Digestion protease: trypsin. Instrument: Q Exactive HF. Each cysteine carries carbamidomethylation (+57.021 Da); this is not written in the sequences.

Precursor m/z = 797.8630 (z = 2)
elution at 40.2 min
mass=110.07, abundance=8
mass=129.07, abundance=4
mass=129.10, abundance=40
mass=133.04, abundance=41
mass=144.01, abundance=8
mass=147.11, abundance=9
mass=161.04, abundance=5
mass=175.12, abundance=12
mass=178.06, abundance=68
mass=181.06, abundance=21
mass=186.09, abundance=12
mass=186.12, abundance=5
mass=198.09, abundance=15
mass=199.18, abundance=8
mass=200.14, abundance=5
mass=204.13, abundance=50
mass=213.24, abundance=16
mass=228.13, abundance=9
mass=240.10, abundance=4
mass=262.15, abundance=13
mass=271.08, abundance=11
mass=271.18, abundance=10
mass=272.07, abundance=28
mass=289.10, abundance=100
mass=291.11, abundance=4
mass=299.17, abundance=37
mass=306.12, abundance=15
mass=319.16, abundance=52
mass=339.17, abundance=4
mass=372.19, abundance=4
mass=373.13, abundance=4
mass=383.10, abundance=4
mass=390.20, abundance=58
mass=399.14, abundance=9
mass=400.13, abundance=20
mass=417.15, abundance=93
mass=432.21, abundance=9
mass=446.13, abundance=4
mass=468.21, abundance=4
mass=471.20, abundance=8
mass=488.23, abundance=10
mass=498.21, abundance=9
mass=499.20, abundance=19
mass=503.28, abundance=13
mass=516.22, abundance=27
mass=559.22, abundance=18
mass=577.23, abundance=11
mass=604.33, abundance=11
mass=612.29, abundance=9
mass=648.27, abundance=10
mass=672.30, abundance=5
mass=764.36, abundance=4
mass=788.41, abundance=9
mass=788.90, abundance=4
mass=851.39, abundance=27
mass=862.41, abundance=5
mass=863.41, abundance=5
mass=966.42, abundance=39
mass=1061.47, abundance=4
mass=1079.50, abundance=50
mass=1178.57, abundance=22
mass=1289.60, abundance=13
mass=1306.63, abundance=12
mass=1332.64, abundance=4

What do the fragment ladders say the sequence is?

At charge 2+, a precursor m/z of 797.8630 gives a neutral mass of 1593.711 Da.

y series read C-terminus first; origin at water plus a proton (19.018):
y1 147.11: +128.09 = K
y2 204.13: +57.02 = G
y3 319.16: +115.03 = tentatively D
y4 390.20: +71.04 = A
y5 503.28: +113.08 = L/I
y6 604.33: +101.05 = T
y7 764.36: +160.03 = C(+57.02)
y8 851.39: +87.03 = S
y9 966.42: +115.03 = D
y10 1079.50: +113.08 = L/I
y11 1178.57: +99.07 = V
y12 1306.63: +128.06 = Q
Step from the final y ion to the whole peptide (MH+): 288.09 = possibly C(+57.02) + Q (order not shown)

The b-ion series, read from the N-terminus, with a start of 1.007 (one proton):
b2 289.10: +288.09 = possibly C(+57.02) + Q (order not shown)
b3 417.15: +128.05 = Q
b4 516.22: +99.07 = V

Combined: [gap 288.09]QVLDSCTLA[gap 115.03]GK. These steps give only the mass of each gap. L is written for L/I.

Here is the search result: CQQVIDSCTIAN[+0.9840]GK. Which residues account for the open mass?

288.09 = C[+57.0215]Q (calculated 288.089)
115.03 = N[+0.9840] (calculated 115.027)
Its calculated mass is 1593.713 Da, and the precursor gives 1593.711.

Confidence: 99%
Fragment assignments: 147.11 is y1 | 204.13 is y2 | 319.16 is y3 | 390.20 is y4 | 503.28 is y5 | 604.33 is y6 | 764.36 is y7 | 851.39 is y8 | 966.42 is y9 | 1079.50 is y10 | 1178.57 is y11 | 1306.63 is y12 | 289.10 is b2 | 417.15 is b3 | 516.22 is b4 | 129.10 is y1-H2O | 186.12 is y2-H2O | 372.19 is y4-H2O | 1289.60 is y12-NH3 | 271.08 is b2-H2O | 272.07 is b2-NH3 | 399.14 is b3-H2O | 400.13 is b3-NH3 | 498.21 is b4-H2O | 499.20 is b4-NH3 | 612.29 is b5-NH3 | 133.04 is a1 | 488.23 is a4 | 200.14 is internal QV-CO | 228.13 is internal QV